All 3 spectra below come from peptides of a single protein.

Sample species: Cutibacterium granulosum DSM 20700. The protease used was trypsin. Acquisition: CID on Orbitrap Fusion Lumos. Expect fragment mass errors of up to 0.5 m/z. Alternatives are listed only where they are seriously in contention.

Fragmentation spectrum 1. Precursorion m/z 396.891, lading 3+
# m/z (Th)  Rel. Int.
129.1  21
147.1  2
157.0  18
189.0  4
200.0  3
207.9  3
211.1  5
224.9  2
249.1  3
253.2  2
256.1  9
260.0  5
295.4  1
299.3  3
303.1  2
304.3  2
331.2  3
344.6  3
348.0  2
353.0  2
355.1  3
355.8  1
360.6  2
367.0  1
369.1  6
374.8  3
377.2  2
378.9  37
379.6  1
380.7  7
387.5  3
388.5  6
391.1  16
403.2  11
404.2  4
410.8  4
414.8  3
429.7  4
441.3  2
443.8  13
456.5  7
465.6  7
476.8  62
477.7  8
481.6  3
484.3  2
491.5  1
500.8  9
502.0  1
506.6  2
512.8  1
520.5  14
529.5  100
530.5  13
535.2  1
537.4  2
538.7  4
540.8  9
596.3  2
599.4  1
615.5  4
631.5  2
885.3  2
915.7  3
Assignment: MGAAVYHALKK - secure, 99%
Interpreted peaks: y(1)-H2O 129.1, b(2) 189.0, b(3) 260.0, b(4) 331.2, precursor-H2O^3+ 391.1, y(7)^2+ 429.7, y(9)^2+ 500.8, y(10)^2+ 529.5, y(5) 596.3

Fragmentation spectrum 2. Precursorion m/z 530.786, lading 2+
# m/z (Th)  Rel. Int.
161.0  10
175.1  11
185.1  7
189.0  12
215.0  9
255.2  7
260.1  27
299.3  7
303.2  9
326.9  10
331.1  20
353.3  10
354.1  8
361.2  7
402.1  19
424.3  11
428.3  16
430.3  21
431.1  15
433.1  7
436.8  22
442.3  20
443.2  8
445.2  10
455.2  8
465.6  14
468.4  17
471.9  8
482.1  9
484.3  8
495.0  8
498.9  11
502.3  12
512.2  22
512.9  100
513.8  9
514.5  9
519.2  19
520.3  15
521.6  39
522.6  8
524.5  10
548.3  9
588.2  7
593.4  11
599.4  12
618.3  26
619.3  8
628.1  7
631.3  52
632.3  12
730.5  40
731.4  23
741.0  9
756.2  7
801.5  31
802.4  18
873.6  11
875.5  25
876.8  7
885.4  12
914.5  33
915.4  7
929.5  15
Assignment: MGAAVYHALK - secure, 99%
Interpreted peaks: a(2) 161.0, b(2) 189.0, b(3) or y(2) 260.1, a(4) 303.2, b(4) or y(3) 331.1, b(5) 430.3, y(8)^2+ 436.8, y(4) 468.4, precursor-H2O^2+ 521.6, b(6) 593.4, y(5) 631.3, y(5) 13C 632.3, y(6) 730.5, y(6) 13C 731.4, y(7) 801.5, y(7) 13C 802.4, b(9) 914.5, b(9) 13C 915.4, y(9) 929.5

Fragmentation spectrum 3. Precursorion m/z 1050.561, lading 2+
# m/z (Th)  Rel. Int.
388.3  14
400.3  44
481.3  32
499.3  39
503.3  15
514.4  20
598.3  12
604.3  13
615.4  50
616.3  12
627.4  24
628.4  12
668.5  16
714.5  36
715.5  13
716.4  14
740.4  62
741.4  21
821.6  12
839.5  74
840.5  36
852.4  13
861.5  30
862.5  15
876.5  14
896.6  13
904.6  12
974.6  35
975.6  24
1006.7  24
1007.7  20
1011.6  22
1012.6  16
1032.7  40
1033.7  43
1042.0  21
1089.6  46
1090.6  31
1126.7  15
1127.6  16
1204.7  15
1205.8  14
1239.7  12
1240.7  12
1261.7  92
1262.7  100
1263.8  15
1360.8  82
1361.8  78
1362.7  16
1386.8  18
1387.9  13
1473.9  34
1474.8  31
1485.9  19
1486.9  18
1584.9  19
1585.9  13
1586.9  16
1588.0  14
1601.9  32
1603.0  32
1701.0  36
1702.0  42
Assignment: VGDKVQIVGDDLFVTNPQR - secure, 99%
Interpreted peaks: y(3) or b(4) 400.3, b(5)-H2O 481.3, b(5) 499.3, y(4) 514.4, y(5)-NH3 598.3, y(5) 615.4, y(5) 13C 616.3, b(6) 627.4, b(6) 13C 628.4, y(6) 714.5, y(6) 13C 715.5, b(7) 740.4, b(7) 13C 741.4, b(8)-H2O 821.6, b(8) 839.5, b(8) 13C 840.5, y(7) 861.5, y(7) 13C 862.5, b(9) 896.6, y(8) 974.6, y(8) 13C 975.6, b(10) 1011.6, b(10) 13C 1012.6, y(9) 1089.6, y(9) 13C 1090.6, b(11) 1126.7, y(10) 1204.7, y(10) 13C 1205.8, b(12) 1239.7, b(12) 13C 1240.7, y(11) 1261.7, y(12) 1360.8, y(12) 13C 1361.8, b(13) 1386.8, b(13) 13C 1387.9, y(13) 1473.9, y(13) 13C 1474.8, b(14) 1485.9, b(14) 13C 1486.9, y(14)-NH3 1584.9, y(14)-NH3 13C 1585.9, b(15) 1586.9, b(15) 13C 1588.0, y(14) 1601.9, y(14) 13C 1603.0, y(15) 1701.0, y(15) 13C 1702.0

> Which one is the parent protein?
Enolase (eno, U1F899).

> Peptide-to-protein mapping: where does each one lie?
MGAAVYHALK (181-190), MGAAVYHALKK (181-191), VGDKVQIVGDDLFVTNPQR (301-319).

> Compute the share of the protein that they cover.
Coverage: 30 of 426 residues, 7%.